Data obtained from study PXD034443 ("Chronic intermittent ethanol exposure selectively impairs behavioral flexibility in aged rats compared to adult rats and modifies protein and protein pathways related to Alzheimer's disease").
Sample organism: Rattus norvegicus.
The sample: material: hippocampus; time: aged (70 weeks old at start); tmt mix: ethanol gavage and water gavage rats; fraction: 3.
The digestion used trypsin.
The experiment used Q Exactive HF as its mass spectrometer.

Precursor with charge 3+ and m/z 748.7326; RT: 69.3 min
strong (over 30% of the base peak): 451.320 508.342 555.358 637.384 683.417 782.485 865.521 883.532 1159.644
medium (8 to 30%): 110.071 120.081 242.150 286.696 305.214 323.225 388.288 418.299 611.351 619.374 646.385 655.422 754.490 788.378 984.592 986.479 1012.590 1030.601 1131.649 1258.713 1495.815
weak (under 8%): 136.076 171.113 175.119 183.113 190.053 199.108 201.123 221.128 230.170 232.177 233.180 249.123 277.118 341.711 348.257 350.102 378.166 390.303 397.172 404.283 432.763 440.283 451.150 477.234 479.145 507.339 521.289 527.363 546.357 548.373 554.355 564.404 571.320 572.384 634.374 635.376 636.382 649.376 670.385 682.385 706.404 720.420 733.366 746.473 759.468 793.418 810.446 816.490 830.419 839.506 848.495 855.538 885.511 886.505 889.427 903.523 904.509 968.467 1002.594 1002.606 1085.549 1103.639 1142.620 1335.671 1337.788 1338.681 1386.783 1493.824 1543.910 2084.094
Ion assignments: y1 = 451.320, y2 = 508.342, y3 = 637.384, y4 = 788.378, y5 = 889.427, y6 = 986.479, y7 = 1085.549, b1 = 418.299, b2 = 555.358, b3 = 683.417, b4 = 782.485, b5 = 883.532, b6 = 1030.601, b7 = 1159.644, b8 = 1258.713, y3-H2O = 619.374, y6-H2O = 968.467, b5-H2O = 865.521, b6-H2O = 1012.590, b7-NH3 = 1142.620, b7-H2O^2 = 571.320, a1 = 390.303, a2 = 527.363, a3 = 655.422, a4 = 754.490, a5 = 855.538, a6 = 1002.606, a7 = 1131.649, int PT-CO = 171.113, int VT-H2O = 183.113, int PT = 199.108, int VT = 201.123, int TF-CO = 221.128, int TF = 249.123, int FE = 277.118, int PTC(+47.98) = 350.102, int TFE = 378.166, int VTFE = 477.234, int PTC(+47.98)E = 479.145, immonium H = 110.071, immonium F = 120.081, whole tag = 305.214
Proposed peptide: (+304.21)-LHQVTFEVPTC(+47.98)EGK(+304.21) 0.90
Modified residues: a TMTpro tag on the N-terminus, trioxidation on C11 and a TMTpro tag on K14; Molecular formula: C86[13C]14H160N20[15N]4O31S; Calculated monoisotopic mass: 2243.1753 Da; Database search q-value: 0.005; Organism: Rattus norvegicus; Measured neutral mass: 2243.176 Da; Stretches of unproven order: none